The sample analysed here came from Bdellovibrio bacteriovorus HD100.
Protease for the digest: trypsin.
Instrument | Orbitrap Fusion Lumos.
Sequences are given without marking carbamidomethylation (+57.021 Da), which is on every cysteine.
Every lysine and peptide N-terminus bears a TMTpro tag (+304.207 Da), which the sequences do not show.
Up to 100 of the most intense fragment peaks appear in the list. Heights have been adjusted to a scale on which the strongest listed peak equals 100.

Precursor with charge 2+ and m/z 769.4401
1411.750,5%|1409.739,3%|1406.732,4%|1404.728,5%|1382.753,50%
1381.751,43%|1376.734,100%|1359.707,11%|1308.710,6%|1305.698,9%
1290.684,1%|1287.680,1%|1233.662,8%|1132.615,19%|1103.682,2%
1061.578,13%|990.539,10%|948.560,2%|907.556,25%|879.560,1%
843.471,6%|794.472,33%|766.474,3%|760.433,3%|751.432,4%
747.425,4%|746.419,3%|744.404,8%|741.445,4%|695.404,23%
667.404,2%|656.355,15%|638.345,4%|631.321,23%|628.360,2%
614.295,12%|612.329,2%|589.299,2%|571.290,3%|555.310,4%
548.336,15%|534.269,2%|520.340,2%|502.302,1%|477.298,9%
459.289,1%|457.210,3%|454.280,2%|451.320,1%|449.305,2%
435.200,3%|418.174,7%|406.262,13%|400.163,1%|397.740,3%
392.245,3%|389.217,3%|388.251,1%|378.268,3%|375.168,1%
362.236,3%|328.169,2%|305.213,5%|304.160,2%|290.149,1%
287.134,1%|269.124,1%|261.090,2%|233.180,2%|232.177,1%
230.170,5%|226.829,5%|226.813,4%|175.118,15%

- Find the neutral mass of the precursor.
  Subtract 1.00728 from the m/z and multiply the result by 2: 1536.866 Da.

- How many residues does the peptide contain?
  Length: 11 residues.

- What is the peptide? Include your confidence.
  {"TAAFVIPVMER": 0.99}

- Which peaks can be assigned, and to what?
  - 175.118: y1
- 261.090: int. ME
- 287.134: y2-NH3
- 290.149: int. AAF
- 304.160: y2
- 305.213: cleaved tag
- 328.169: int. PVM
- 378.268: a1
- 389.217: int. AAFV
- 406.262: b1
- 418.174: y3-NH3
- 435.200: y3
- 449.305: a2
- 457.210: int. PVME
- 459.289: b2-H2O
- 477.298: b2
- 520.340: a3
- 534.269: y4
- 548.336: b3
- 614.295: y5-NH3
- 631.321: y5
- 667.404: a4
- 695.404: b4
- 744.404: y6
- 760.433: parent-H2O 2+
- 766.474: a5
- 794.472: b5
- 843.471: y7
- 879.560: a6
- 907.556: b6
- 990.539: y8
- 1061.578: y9
- 1103.682: b8
- 1132.615: y10

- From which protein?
  ATP-dependent RNA helicase (rhlB, Q6MHS8), residues 52 to 62.